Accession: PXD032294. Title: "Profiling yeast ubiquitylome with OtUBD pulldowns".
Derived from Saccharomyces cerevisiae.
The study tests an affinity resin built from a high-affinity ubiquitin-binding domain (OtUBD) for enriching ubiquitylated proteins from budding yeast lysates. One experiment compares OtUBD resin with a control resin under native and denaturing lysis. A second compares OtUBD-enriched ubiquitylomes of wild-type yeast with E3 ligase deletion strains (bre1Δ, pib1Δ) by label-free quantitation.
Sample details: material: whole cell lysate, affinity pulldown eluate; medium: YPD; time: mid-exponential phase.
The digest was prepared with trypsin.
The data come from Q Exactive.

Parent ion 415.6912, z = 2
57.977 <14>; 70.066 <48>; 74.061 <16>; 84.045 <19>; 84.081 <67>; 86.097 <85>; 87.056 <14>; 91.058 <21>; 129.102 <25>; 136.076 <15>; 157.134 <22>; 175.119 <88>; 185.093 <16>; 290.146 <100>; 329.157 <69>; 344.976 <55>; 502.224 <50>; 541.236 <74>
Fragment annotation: y_1 +R at 175.119 | y_2 +D at 290.146 | b_5 at 541.236 | immonium T at 74.061 | immonium Q-17 at 84.045
Call: QSSTHDR, 80%
Measured neutral mass: 829.368 Da